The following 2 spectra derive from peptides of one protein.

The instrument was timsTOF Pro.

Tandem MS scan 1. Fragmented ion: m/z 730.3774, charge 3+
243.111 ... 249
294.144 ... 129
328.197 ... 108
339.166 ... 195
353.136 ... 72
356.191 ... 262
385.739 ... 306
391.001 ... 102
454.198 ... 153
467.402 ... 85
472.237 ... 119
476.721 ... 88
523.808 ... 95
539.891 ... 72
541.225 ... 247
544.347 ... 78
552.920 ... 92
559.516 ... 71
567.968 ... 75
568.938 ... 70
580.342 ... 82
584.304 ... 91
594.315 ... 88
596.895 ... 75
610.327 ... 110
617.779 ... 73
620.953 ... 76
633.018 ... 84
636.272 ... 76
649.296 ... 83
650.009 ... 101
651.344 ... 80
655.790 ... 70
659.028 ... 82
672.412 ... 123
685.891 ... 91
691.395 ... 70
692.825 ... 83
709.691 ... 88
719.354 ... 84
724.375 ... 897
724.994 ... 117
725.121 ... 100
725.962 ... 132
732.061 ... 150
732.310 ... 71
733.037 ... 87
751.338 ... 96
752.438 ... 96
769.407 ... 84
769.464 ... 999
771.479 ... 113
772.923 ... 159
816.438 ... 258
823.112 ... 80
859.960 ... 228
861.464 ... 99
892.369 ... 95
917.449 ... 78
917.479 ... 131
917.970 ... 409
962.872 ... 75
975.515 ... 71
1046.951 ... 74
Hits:
#1 QNIDSSSSPDIYIPQAGRIK	0.99
Labelled peaks:
243.111 ... 249 "b2"
294.144 ... 129 "unassigned"
328.197 ... 108 "a3"
339.166 ... 195 "b3-NH3"
353.136 ... 72 "unassigned"
356.191 ... 262 "b3"
385.739 ... 306 "unassigned"
391.001 ... 102 "unassigned"
454.198 ... 153 "b4-NH3"
467.402 ... 85 "unassigned"
472.237 ... 119 "unassigned"
476.721 ... 88 "unassigned"
523.808 ... 95 "unassigned"
539.891 ... 72 "unassigned"
541.225 ... 247 "b5-NH3"
544.347 ... 78 "y5"
552.920 ... 92 "unassigned"
559.516 ... 71 "unassigned"
567.968 ... 75 "unassigned"
568.938 ... 70 "unassigned"
580.342 ... 82 "unassigned"
584.304 ... 91 "unassigned"
594.315 ... 88 "unassigned"
596.895 ... 75 "unassigned"
610.327 ... 110 "unassigned"
617.779 ... 73 "unassigned"
620.953 ... 76 "unassigned"
633.018 ... 84 "unassigned"
636.272 ... 76 "unassigned"
649.296 ... 83 "unassigned"
650.009 ... 101 "unassigned"
651.344 ... 80 "unassigned"
655.790 ... 70 "unassigned"
659.028 ... 82 "unassigned"
672.412 ... 123 "y6"
685.891 ... 91 "y12²⁺"
691.395 ... 70 "unassigned"
692.825 ... 83 "unassigned"
709.691 ... 88 "unassigned"
719.354 ... 84 "unassigned"
724.375 ... 897 "p-H2O³⁺"
724.994 ... 117 "unassigned"
725.121 ... 100 "unassigned"
725.962 ... 132 "unassigned"
732.061 ... 150 "unassigned"
732.310 ... 71 "b7"
733.037 ... 87 "unassigned"
751.338 ... 96 "unassigned"
752.438 ... 96 "y7-NH3"
769.407 ... 84 "unassigned"
769.464 ... 999 "y7"
771.479 ... 113 "unassigned"
772.923 ... 159 "y14²⁺"
816.438 ... 258 "y15²⁺"
823.112 ... 80 "unassigned"
859.960 ... 228 "y16²⁺"
861.464 ... 99 "unassigned"
892.369 ... 95 "unassigned"
917.449 ... 78 "unassigned"
917.479 ... 131 "y17²⁺"
917.970 ... 409 "unassigned"
962.872 ... 75 "unassigned"
975.515 ... 71 "unassigned"
1046.951 ... 74 "unassigned"

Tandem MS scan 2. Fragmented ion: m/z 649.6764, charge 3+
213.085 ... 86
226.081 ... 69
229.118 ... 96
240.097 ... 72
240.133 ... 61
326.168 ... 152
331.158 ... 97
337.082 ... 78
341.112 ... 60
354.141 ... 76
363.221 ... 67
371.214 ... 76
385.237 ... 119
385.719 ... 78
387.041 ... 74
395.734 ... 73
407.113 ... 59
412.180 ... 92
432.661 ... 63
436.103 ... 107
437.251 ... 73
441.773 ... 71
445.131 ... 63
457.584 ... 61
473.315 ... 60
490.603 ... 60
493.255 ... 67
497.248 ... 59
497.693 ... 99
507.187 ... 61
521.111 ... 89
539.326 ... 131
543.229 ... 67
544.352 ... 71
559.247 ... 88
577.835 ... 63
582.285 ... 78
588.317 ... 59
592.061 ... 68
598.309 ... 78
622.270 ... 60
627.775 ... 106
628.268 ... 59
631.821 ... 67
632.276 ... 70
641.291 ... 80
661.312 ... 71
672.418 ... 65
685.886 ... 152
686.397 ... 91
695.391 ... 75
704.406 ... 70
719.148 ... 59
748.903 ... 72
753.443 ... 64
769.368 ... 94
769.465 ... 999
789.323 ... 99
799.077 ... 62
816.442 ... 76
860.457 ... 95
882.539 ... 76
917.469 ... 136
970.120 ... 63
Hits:
#1 IDSSSSPDIYIPQAGRIK	0.99
Labelled peaks:
213.085 ... 86 "unassigned"
226.081 ... 69 "unassigned"
229.118 ... 96 "b2"
240.097 ... 72 "unassigned"
240.133 ... 61 "unassigned"
326.168 ... 152 "internal-PDI"
331.158 ... 97 "unassigned"
337.082 ... 78 "unassigned"
341.112 ... 60 "unassigned"
354.141 ... 76 "unassigned"
363.221 ... 67 "unassigned"
371.214 ... 76 "unassigned"
385.237 ... 119 "y7²⁺"
385.719 ... 78 "unassigned"
387.041 ... 74 "unassigned"
395.734 ... 73 "unassigned"
407.113 ... 59 "unassigned"
412.180 ... 92 "unassigned"
432.661 ... 63 "unassigned"
436.103 ... 107 "unassigned"
437.251 ... 73 "unassigned"
441.773 ... 71 "y8²⁺"
445.131 ... 63 "unassigned"
457.584 ... 61 "unassigned"
473.315 ... 60 "y4"
490.603 ... 60 "unassigned"
493.255 ... 67 "unassigned"
497.248 ... 59 "unassigned"
497.693 ... 99 "unassigned"
507.187 ... 61 "unassigned"
521.111 ... 89 "unassigned"
539.326 ... 131 "unassigned"
543.229 ... 67 "unassigned"
544.352 ... 71 "y5"
559.247 ... 88 "b6-H2O"
577.835 ... 63 "unassigned"
582.285 ... 78 "unassigned"
588.317 ... 59 "unassigned"
592.061 ... 68 "unassigned"
598.309 ... 78 "unassigned"
622.270 ... 60 "unassigned"
627.775 ... 106 "unassigned"
628.268 ... 59 "unassigned"
631.821 ... 67 "unassigned"
632.276 ... 70 "unassigned"
641.291 ... 80 "unassigned"
661.312 ... 71 "unassigned"
672.418 ... 65 "y6"
685.886 ... 152 "y12²⁺"
686.397 ... 91 "unassigned"
695.391 ... 75 "unassigned"
704.406 ... 70 "unassigned"
719.148 ... 59 "unassigned"
748.903 ... 72 "unassigned"
753.443 ... 64 "unassigned"
769.368 ... 94 "unassigned"
769.465 ... 999 "y7"
789.323 ... 99 "b8"
799.077 ... 62 "unassigned"
816.442 ... 76 "y15²⁺"
860.457 ... 95 "unassigned"
882.539 ... 76 "y8"
917.469 ... 136 "y17²⁺"
970.120 ... 63 "unassigned"

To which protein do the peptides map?
Legumin A-like (LOC101489278, A0A1S2XSB9, Cicer arietinum).

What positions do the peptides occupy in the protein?
QNIDSSSSPDIYIPQAGRIK (346-365), IDSSSSPDIYIPQAGRIK (348-365).

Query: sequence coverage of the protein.
20/518 residues (4%).